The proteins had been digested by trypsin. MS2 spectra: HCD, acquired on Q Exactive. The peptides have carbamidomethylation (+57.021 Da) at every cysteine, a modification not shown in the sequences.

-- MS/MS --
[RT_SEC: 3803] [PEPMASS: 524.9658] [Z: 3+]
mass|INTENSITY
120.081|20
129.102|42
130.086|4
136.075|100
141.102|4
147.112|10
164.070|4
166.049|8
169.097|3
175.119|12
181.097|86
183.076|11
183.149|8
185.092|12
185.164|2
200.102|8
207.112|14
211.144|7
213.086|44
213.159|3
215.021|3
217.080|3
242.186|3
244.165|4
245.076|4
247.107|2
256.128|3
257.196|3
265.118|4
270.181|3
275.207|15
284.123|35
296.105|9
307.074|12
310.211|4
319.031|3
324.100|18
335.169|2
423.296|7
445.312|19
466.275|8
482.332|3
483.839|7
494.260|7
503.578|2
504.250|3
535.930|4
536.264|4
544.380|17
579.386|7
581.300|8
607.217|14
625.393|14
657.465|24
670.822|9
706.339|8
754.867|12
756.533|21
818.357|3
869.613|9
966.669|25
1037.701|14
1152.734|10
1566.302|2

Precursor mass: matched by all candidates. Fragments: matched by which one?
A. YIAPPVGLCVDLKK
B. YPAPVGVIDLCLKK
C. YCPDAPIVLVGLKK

The answer is C. b and y ions matched in the spectrum: 2 for A, 2 for B and 14 for C.

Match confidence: firm
Assigned peaks:
136.075 immonium Y
213.086 int. PD
129.102 y1-H2O
284.123 int. PDA
966.669 y9
657.465 y6
756.533 y7
445.312 y4
324.100 b2
544.380 y5
275.207 y2
1037.701 y10
607.217 b5
625.393 y12^2+
185.092 int. PD-CO
147.112 y1
1152.734 y11
869.613 y8
296.105 a2
183.149 int. PI-CO
423.296 int. PIVL
494.260 int. PDAPI
211.144 int. PI
483.839 y9^2+
579.386 int. PIVLVG
130.086 y1-NH3
310.211 int. PIV
141.102 int. AP-CO
270.181 int. LVG
242.186 int. LK
213.159 int. IV
169.097 int. AP
257.196 y2-H2O
185.164 int. IV-CO